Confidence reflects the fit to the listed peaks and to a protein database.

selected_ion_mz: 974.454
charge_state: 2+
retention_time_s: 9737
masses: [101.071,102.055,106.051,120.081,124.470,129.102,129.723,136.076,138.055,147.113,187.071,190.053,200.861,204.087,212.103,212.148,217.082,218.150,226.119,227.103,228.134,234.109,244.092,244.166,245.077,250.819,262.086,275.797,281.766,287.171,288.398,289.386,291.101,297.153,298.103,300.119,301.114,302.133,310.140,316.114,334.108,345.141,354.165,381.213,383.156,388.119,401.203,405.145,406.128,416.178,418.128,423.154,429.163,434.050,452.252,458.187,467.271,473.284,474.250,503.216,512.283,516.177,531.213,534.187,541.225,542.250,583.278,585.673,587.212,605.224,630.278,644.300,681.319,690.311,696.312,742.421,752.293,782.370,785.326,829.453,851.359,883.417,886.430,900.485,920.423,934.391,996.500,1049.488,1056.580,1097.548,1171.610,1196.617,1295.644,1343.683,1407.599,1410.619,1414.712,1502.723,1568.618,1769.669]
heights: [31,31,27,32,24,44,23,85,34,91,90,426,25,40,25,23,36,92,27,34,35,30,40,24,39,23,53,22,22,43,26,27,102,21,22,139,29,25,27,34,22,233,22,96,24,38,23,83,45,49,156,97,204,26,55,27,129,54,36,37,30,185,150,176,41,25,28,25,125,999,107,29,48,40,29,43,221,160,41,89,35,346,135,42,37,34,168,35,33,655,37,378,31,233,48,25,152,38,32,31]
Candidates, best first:
#1 (ac)-M(ox)TDQAFVTLTTNDAYAK (0.99)
Explained intensity: 65%
Protein: Glycogenin-1 (GYG1, P46976)
Neutral mass: 1946.893 Da
Fragment annotation: immonium Q 101.071, immonium F 120.081, y1-H2O+ 129.102, immonium Y 136.076, y1+ 147.113, int DA 187.071, b1+ 190.053, int TD 217.082, y2+ 218.150, b2-CH4SO+ 227.103, int DQ 244.092, b2+ 291.101, int NDA 301.114, int TDQ 345.141, y3+ 381.213, b3-H2O+ 388.119, b3+ 406.128, int TDQA 416.178, y4+ 452.252, b4-H2O+ 516.177, b4+ 534.187, b5-CH4SO+ 541.225, b5-H2O+ 587.212, b5+ 605.224, y6+ 681.319, b6+ 752.293, y7+ 782.370, b7+ 851.359, y8+ 883.417, b8-H2O+ 934.391, y9+ 996.500, y10+ 1097.548, y11+ 1196.617, y12+ 1343.683, y13+ 1414.712

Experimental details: The sample was taken from Homo sapiens. Sample details: material: cells; strain: 143B.TK- and its rho0 derivative (mixed); method: SILAC labelling, Q Exactive; silac mix: rho0 cells versus parental 143B.TK- cells. The proteins were cleaved with trypsin. For these spectra the fragmentation method was HCD.